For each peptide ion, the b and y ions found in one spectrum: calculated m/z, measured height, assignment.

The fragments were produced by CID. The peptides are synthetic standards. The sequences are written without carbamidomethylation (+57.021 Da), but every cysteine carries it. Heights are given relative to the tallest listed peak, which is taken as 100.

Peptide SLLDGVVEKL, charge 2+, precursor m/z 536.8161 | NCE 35
201.123, Intensität 35 [b(2)]
260.197, Intensität 18 [y(2)]
314.207, Intensität 16 [b(3)]
389.239, Intensität 20 [y(3)]
429.234, Intensität 19 [b(4)]
436.758, Intensität 24 [y(8) 2+]
471.269, Intensität 27 [b(9) 2+]
486.256, Intensität 4 [b(5)]
488.308, Intensität 40 [y(4)]
493.300, Intensität 6 [y(9) 2+]
585.324, Intensität 49 [b(6)]
587.376, Intensität 5 [y(5)]
644.398, Intensität 27 [y(6)]
684.393, Intensität 17 [b(7)]
759.425, Intensität 50 [y(7)]
813.435, Intensität 36 [b(8)]
872.509, Intensität 100 [y(8)]
941.530, Intensität 30 [b(9)]

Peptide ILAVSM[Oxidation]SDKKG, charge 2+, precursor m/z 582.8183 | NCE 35
204.134, Intensität 8 [y(2)]
227.175, Intensität 23 [b(2)]
298.213, Intensität 25 [b(3)]
332.229, Intensität 35 [y(3)]
341.165, Intensität 4 [y(6) 2+]
384.681, Intensität 6 [y(7) 2+]
397.281, Intensität 8 [b(4)]
434.216, Intensität 6 [y(8) 2+]
447.256, Intensität 6 [y(4)]
469.734, Intensität 67 [y(9) 2+]
481.255, Intensität 10 [b(9) 2+]
484.313, Intensität 6 [b(5)]
526.276, Intensität 52 [y(10) 2+]
534.288, Intensität 19 [y(5)]
545.302, Intensität 100 [b(10) 2+]
631.348, Intensität 2 [b(6)]
681.324, Intensität 6 [y(6)]
718.380, Intensität 2 [b(7)]
768.356, Intensität 54 [y(7)]
833.407, Intensität 35 [b(8)]
867.424, Intensität 21 [y(8)]
938.461, Intensität 56 [y(9)]
961.502, Intensität 17 [b(9)]

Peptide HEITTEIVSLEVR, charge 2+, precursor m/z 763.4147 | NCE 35
267.109, Intensität 22 [b(2)]
274.187, Intensität 8 [y(2)]
380.193, Intensität 15 [b(3)]
403.230, Intensität 7 [y(3)]
472.774, Intensität 1 [y(8) 2+]
481.241, Intensität 5 [b(4)]
505.761, Intensität 2 [b(9) 2+]
516.314, Intensität 6 [y(4)]
523.298, Intensität 1 [y(9) 2+]
562.303, Intensität 2 [b(10) 2+]
582.288, Intensität 4 [b(5)]
603.346, Intensität 36 [y(5)]
626.825, Intensität 2 [b(11) 2+]
630.364, Intensität 2 [y(11) 2+]
676.359, Intensität 2 [b(12) 2+]
694.885, Intensität 3 [y(12) 2+]
702.414, Intensität 34 [y(6)]
711.331, Intensität 18 [b(6)]
815.499, Intensität 29 [y(7)]
824.415, Intensität 18 [b(7)]
923.483, Intensität 21 [b(8)]
944.541, Intensität 22 [y(8)]
1010.515, Intensität 6 [b(9)]
1045.589, Intensität 34 [y(9)]
1123.599, Intensität 5 [b(10)]
1146.636, Intensität 77 [y(10)]
1252.642, Intensität 14 [b(11)]
1259.721, Intensität 100 [y(11)]
1351.710, Intensität 4 [b(12)]
1388.763, Intensität 21 [y(12)]

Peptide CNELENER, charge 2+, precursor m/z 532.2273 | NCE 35
175.119, Intensität 8 [y(1)]
275.081, Intensität 37 [b(2)]
304.162, Intensität 15 [y(2)]
404.123, Intensität 57 [b(3)]
418.204, Intensität 63 [y(3)]
452.212, Intensität 2 [y(7) 2+]
517.208, Intensität 31 [b(4)]
547.247, Intensität 100 [y(4)]
646.250, Intensität 16 [b(5)]
660.331, Intensität 94 [y(5)]
760.293, Intensität 3 [b(6)]
789.374, Intensität 77 [y(6)]
889.336, Intensität 4 [b(7)]
903.417, Intensität 7 [y(7)]

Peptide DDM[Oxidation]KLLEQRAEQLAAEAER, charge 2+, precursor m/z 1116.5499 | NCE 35
887.458, Intensität 29 [y(8)]
1001.523, Intensität 100 [y(17) 2+]
1059.036, Intensität 86 [y(18) 2+]
1087.538, Intensität 14 [y(10)]

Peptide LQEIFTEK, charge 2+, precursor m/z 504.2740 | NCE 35
242.150, Intensität 34 [b(2)]
371.193, Intensität 12 [b(3)]
377.203, Intensität 7 [y(3)]
447.732, Intensität 9 [y(7) 2+]
484.277, Intensität 4 [b(4)]
524.271, Intensität 11 [y(4)]
631.345, Intensität 2 [b(5)]
637.356, Intensität 18 [y(5)]
766.398, Intensität 100 [y(6)]
861.435, Intensität 1 [b(7)]
894.457, Intensität 5 [y(7)]

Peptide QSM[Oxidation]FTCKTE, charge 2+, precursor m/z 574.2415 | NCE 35
249.108, Intensität 44 [y(2)]
377.203, Intensität 56 [y(3)]
466.696, Intensität 22 [y(7) 2+]
500.715, Intensität 78 [b(8) 2+]
510.202, Intensität 11 [b(4)]
537.234, Intensität 100 [y(4)]
611.249, Intensität 11 [b(5)]
638.281, Intensität 100 [y(5)]
785.350, Intensität 67 [y(6)]
899.375, Intensität 22 [b(7)]
932.385, Intensität 22 [y(7)]

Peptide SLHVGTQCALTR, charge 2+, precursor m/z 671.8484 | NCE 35
276.167, Intensität 3 [y(2)]
338.182, Intensität 31 [b(3)]
389.251, Intensität 3 [y(3)]
437.251, Intensität 18 [b(4)]
460.288, Intensität 3 [y(4)]
494.272, Intensität 6 [b(5)]
503.261, Intensität 2 [y(9) 2+]
571.790, Intensität 100 [y(10) 2+]
595.320, Intensität 4 [b(6)]
620.318, Intensität 7 [y(5)]
628.332, Intensität 4 [y(11) 2+]
723.378, Intensität 3 [b(7)]
748.377, Intensität 7 [y(6)]
849.425, Intensität 11 [y(7)]
883.409, Intensität 2 [b(8)]
906.446, Intensität 86 [y(8)]
954.446, Intensität 2 [b(9)]
1005.515, Intensität 37 [y(9)]
1067.530, Intensität 3 [b(10)]
1142.573, Intensität 2 [y(10)]
1168.578, Intensität 2 [b(11)]

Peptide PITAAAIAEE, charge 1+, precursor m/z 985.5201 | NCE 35
312.192, Intensität 4 [b(3)]
348.140, Intensität 2 [y(3)]
383.229, Intensität 8 [b(4)]
454.266, Intensität 9 [b(5)]
525.303, Intensität 68 [b(6)]
532.261, Intensität 2 [y(5)]
603.298, Intensität 5 [y(6)]
638.387, Intensität 77 [b(7)]
674.336, Intensität 5 [y(7)]
709.424, Intensität 68 [b(8)]
775.383, Intensität 9 [y(8)]
838.467, Intensität 100 [b(9)]

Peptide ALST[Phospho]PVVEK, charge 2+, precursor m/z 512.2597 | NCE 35
185.128, Intensität 23 [b(2)]
272.160, Intensität 5 [b(3)]
276.155, Intensität 14 [y(2)]
375.224, Intensität 7 [y(3)]
420.199, Intensität 29 [y(7) 2+]
453.174, Intensität 6 [b(4)]
474.292, Intensität 2 [y(4)]
476.741, Intensität 11 [y(8) 2+]
571.345, Intensität 30 [y(5)]
649.296, Intensität 3 [b(6)]
748.364, Intensität 7 [b(7)]
752.359, Intensität 7 [y(6)]
839.391, Intensität 100 [y(7)]
877.407, Intensität 3 [b(8)]

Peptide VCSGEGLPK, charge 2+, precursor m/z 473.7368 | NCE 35
147.113, Intensität 1 [y(1)]
244.166, Intensität 16 [y(2)]
260.106, Intensität 30 [b(2)]
272.160, Intensität 1 [y(5) 2+]
300.671, Intensität 1 [y(6) 2+]
347.138, Intensität 5 [b(3)]
357.250, Intensität 1 [y(3)]
404.160, Intensität 2 [b(4)]
414.271, Intensität 6 [y(4)]
424.203, Intensität 22 [y(8) 2+]
533.202, Intensität 2 [b(5)]
543.314, Intensität 2 [y(5)]
590.224, Intensität 1 [b(6)]
600.335, Intensität 12 [y(6)]
687.367, Intensität 100 [y(7)]
703.308, Intensität 10 [b(7)]
800.361, Intensität 3 [b(8)]
847.398, Intensität 8 [y(8)]

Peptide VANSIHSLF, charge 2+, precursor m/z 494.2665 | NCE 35
166.086, Intensität 32 [y(1)]
171.113, Intensität 15 [b(2)]
279.170, Intensität 3 [y(2)]
285.156, Intensität 6 [b(3)]
355.185, Intensität 3 [b(7) 2+]
366.202, Intensität 4 [y(3)]
372.188, Intensität 7 [b(4)]
409.214, Intensität 21 [y(7) 2+]
411.727, Intensität 20 [b(8) 2+]
444.732, Intensität 9 [y(8) 2+]
485.272, Intensität 45 [b(5)]
503.261, Intensität 12 [y(4)]
616.345, Intensität 15 [y(5)]
622.331, Intensität 10 [b(6)]
703.377, Intensität 20 [y(6)]
709.363, Intensität 6 [b(7)]
817.420, Intensität 81 [y(7)]
822.447, Intensität 100 [b(8)]
888.457, Intensität 13 [y(8)]

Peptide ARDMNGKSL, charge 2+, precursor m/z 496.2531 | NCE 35
202.629, Intensität 1 [y(4) 2+]
219.134, Intensität 28 [y(2)]
228.146, Intensität 4 [b(2)]
294.632, Intensität 1 [b(5) 2+]
343.172, Intensität 14 [b(3)]
347.229, Intensität 5 [y(3)]
382.684, Intensität 5 [y(7) 2+]
387.190, Intensität 15 [b(7) 2+]
404.250, Intensität 5 [y(4)]
430.706, Intensität 100 [b(8) 2+]
460.735, Intensität 3 [y(8) 2+]
474.213, Intensität 18 [b(4)]
518.293, Intensität 2 [y(5)]
588.256, Intensität 20 [b(5)]
645.277, Intensität 28 [b(6)]
649.334, Intensität 7 [y(6)]
764.361, Intensität 4 [y(7)]
773.372, Intensität 87 [b(7)]